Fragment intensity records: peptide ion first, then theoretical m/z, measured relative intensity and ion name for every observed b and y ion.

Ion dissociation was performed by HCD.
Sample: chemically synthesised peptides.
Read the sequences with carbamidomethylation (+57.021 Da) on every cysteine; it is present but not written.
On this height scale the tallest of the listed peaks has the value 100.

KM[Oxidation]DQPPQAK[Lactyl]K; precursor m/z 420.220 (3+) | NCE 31
147.11 [25][y(1)] 209.64 [1][y(3)++]
260.12 [10][b(4)++] 273.67 [1][y(4)++]
276.14 [4][b(2)] 308.64 [12][b(5)++]
322.19 [26][y(5)++] 347.23 [28][y(2)]
357.17 [5][b(6)++] 370.72 [64][y(6)++]
418.27 [65][y(3)] 434.75 [1][y(7)++]
519.22 [87][b(4)] 546.32 [27][y(4)]
565.78 [1][y(9)++] 616.28 [17][b(5)]
643.38 [100][y(5)] 713.33 [2][b(6)]
740.43 [4][y(6)] 841.39 [1][b(7)]
912.42 [1][b(8)]

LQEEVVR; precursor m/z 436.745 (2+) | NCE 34
175.12 [100][y(1)] 242.15 [12][b(2)]
274.19 [9][y(2)] 371.19 [14][b(3)]
373.26 [8][y(3)] 502.30 [18][y(4)]
631.34 [52][y(5)] 759.40 [12][y(6)]

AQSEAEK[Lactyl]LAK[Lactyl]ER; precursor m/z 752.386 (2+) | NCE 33
175.12 [24][y(1)] 200.10 [40][b(2)]
287.14 [13][b(3)] 304.16 [14][y(2)]
416.18 [3][b(4)] 444.76 [2][y(6)++]
487.21 [2][b(5)] 504.28 [26][y(3)]
544.80 [2][y(8)++] 575.31 [54][y(4)]
616.26 [2][b(6)] 688.40 [47][y(5)]
816.37 [1][b(7)] 888.51 [41][y(6)]
929.46 [1][b(8)] 1017.56 [42][y(7)]
1088.59 [57][y(8)] 1200.61 [3][b(10)]
1217.64 [25][y(9)] 1304.67 [100][y(10)]

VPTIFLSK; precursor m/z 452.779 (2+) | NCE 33
147.11 [42][y(1)] 197.13 [15][b(2)]
234.14 [6][y(2)] 298.18 [3][b(3)]
347.23 [100][y(3)] 411.26 [67][b(4)]
558.33 [5][b(5)]

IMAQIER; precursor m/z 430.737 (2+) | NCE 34
175.12 [41][y(1)] 245.13 [8][b(2)]
304.16 [5][y(2)] 316.17 [1][b(3)]
417.25 [11][y(3)] 444.23 [1][b(4)]
545.30 [14][y(4)] 616.34 [100][y(5)]
747.38 [52][y(6)]

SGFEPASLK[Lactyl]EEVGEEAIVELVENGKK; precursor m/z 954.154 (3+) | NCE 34
145.06 [6][b(2)] 147.11 [21][y(1)]
275.21 [6][y(2)] 292.13 [73][b(3)]
332.23 [8][y(3)] 421.17 [28][b(4)]
446.27 [35][y(4)] 518.22 [4][b(5)]
575.31 [48][y(5)] 589.26 [8][b(6)]
674.38 [42][y(6)] 676.29 [6][b(7)]
757.91 [5][y(14)++] 787.47 [40][y(7)]
789.38 [8][b(8)] 916.51 [79][y(8)]
936.48 [5][y(17)++] 989.49 [6][b(9)]
1015.58 [100][y(9)] 1036.54 [10][y(18)++]
1118.54 [5][b(10)] 1128.66 [27][y(10)]
1136.60 [11][y(20)++] 1199.70 [27][y(11)]
1220.64 [41][y(22)++] 1247.58 [11][b(11)]
1328.74 [22][y(12)] 1346.65 [7][b(12)]
1457.78 [8][y(13)] 1514.81 [56][y(14)]
1613.87 [15][y(15)] 1742.92 [10][y(16)]
1871.96 [11][y(17)]

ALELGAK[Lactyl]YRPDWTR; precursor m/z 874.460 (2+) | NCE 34
175.12 [62][y(1)] 185.13 [38][b(2)]
276.17 [6][y(2)] 314.17 [24][b(3)]
462.25 [100][y(3)] 555.31 [5][b(6)]
674.33 [33][y(5)] 717.88 [20][y(11)++]
1074.59 [11][b(9)] 1286.67 [70][b(11)]